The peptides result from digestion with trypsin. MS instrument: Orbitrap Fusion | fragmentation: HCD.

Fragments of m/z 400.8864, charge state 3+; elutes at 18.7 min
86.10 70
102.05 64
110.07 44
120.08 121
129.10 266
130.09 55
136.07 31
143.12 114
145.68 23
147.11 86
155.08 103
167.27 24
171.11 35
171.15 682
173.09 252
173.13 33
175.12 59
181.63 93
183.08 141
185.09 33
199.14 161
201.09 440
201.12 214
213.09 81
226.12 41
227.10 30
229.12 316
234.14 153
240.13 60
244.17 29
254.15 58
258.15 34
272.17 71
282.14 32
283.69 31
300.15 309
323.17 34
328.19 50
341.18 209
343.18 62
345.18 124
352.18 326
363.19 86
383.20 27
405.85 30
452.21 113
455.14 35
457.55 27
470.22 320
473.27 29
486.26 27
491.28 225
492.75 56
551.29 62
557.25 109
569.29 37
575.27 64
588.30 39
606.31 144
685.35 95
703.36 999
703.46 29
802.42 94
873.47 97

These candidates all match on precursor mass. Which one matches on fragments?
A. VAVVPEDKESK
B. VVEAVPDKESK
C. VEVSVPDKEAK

Choice B (VVEAVPDKESK). Counting the matched b and y ions gives 7 for A, 12 for B and 5 for C.

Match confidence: confident, 99%
Fragment assignments:
| m/z | ion |
|---|---|
| 147.11 | y1 |
| 234.14 | y2 |
| 363.19 | y3 |
| 491.28 | y4 |
| 606.31 | y5 |
| 703.36 | y6 |
| 352.18 | y6^2+ |
| 802.42 | y7 |
| 873.47 | y8 |
| 551.29 | y10^2+ |
| 199.14 | b2 |
| 328.19 | b3 |
| 129.10 | y1-18 |
| 130.09 | y1-17 |
| 345.18 | y3-18 |
| 173.09 | y3-18^2+ |
| 473.27 | y4-18 |
| 588.30 | y5-18 |
| 685.35 | y6-18 |
| 343.18 | y6-18^2+ |
| 492.75 | y9-18^2+ |
| 171.15 | a2 |
| 143.12 | int AV-28 |
| 171.11 | int AV |
| 183.08 | int EA-18 |
| 185.09 | int PD-28 |
| 201.09 | int EA |
| 201.12 | int VE-28 |
| 213.09 | int PD |
| 229.12 | int VE |
| 240.13 | int KE-18 |
| 258.15 | int KE |
| 282.14 | int VEA-18 |
| 300.15 | int VEA |
| 341.18 | int PDK |
| 470.22 | int PDKE |
| 557.25 | int PDKES |
| 102.05 | imm(E) |